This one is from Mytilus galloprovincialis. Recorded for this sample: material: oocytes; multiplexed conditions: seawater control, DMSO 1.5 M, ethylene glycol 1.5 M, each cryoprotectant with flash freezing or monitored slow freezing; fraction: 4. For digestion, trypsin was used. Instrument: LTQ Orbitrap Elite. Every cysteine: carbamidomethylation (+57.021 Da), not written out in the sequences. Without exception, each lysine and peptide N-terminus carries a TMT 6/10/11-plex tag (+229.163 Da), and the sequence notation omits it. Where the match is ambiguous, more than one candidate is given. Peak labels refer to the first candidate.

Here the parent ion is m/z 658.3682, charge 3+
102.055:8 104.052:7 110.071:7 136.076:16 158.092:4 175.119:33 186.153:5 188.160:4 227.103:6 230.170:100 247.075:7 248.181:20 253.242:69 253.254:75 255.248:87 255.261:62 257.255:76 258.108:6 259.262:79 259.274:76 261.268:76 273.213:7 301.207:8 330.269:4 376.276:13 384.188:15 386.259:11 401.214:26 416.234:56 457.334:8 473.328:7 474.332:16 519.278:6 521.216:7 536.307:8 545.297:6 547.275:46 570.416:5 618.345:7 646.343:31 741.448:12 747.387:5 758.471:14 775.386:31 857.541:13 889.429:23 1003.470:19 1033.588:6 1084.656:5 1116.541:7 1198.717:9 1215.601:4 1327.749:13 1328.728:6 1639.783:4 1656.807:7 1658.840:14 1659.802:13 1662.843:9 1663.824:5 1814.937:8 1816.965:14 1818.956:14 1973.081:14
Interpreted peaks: immonium E at 102.06; immonium M at 104.05; y1-NH3 at 158.09; y1 at 175.12; tag ion at 230.17; a1 at 273.21; b1 at 301.21; y3-NH3 at 384.19; y3 at 401.21; b2 at 416.23; a3 at 519.28; b3 at 547.28; internal LVK at 570.42; a4 at 618.35; b4 at 646.34; y4-NH3 at 741.45; a5 at 747.39; y4 at 758.47; b5 at 775.39; y5 at 857.54; b6 at 889.43; b7 at 1003.47; y8 at 1198.72; y9 at 1327.75; parent at 1973.08
Putative IDs:
  ADMVENNLVKPER (prob. 0.99)
Chemical formula: C79[13C]8H147N21[15N]2O26S
Mass error: +0.5 ppm
Intensity explained: 37%
Bonds covered: 11 of 12
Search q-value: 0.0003
Measured neutral mass: 1972.083 Da